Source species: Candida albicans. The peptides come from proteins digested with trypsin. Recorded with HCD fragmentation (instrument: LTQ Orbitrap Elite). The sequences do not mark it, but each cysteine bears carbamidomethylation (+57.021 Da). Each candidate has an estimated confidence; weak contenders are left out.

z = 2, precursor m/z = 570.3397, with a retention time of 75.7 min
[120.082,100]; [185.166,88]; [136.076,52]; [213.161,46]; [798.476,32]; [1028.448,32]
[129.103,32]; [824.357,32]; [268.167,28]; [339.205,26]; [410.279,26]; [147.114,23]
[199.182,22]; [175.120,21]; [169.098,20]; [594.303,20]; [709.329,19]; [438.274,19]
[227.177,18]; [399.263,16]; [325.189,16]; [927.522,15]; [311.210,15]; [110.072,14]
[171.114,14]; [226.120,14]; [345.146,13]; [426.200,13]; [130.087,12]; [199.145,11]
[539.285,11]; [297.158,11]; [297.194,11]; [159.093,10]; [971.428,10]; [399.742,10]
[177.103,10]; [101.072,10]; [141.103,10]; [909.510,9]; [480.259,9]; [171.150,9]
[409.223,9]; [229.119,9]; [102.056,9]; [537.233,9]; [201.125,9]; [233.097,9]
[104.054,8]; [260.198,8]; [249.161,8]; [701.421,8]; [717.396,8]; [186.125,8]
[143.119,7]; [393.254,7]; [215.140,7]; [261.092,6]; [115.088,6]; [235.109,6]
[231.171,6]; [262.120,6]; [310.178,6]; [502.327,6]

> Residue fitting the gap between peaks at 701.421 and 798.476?
They sit 97.055 apart, and that matches proline (P) (residue mass 97.053).

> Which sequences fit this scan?
IVEPAQELLK
Assignment confidence: very strong
Lower-ranked matches: none

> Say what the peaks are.
147.114 y1, 260.198 y2, 502.327 y4, 701.421 y6, 798.476 y7, 399.742 y7^2, 927.522 y8, 213.161 b2, 129.103 y1-18, 130.087 y1-17, 909.510 y8-18, 185.166 a2, 297.158 PAQ internal, 426.200 EPAQ internal, 539.285 PAQEL internal, 101.072 immonium Q, 102.056 immonium E
Probably mixed in: LGFDDNASFR, 2+, precursor 571.27. Ions: 171.114 b2, 175.120 y1, 409.223 y3, 480.259 y4, 594.303 y5, 709.329 y6, 824.357 y7, 971.428 y8, 1028.448 y9